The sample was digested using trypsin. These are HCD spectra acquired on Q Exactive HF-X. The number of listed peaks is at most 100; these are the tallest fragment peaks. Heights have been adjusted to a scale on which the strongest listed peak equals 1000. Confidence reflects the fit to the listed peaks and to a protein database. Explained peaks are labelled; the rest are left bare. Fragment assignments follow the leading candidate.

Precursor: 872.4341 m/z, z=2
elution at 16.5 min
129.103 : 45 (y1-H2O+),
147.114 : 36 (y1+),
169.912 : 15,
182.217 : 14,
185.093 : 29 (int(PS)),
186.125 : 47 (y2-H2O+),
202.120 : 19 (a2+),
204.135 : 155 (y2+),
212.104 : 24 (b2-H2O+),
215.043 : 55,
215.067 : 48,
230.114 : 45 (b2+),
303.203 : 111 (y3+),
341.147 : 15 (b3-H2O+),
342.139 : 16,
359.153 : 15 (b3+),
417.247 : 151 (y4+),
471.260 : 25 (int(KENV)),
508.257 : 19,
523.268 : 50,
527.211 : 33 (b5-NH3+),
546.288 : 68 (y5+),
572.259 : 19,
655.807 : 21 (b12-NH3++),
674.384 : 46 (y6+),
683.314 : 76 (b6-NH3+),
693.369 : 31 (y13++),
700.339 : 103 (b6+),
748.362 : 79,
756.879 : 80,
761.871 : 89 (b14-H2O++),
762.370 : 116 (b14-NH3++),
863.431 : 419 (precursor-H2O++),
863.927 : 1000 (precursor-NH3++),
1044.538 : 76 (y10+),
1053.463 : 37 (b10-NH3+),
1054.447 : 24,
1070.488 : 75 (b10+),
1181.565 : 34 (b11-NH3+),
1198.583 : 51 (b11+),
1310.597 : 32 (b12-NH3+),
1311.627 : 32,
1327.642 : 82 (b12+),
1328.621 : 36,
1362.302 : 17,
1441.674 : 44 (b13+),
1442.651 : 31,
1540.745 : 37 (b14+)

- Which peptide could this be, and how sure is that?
  * QTENARPSGEKENVGK, very high

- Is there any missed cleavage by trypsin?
  Yes, 1; the enzyme did not cut after K11.

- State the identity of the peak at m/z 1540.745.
  Ion: b14+. m/z: 1540.745. Corresponds to the first 14 residues (QTENARPSGEKENV), charge 1+.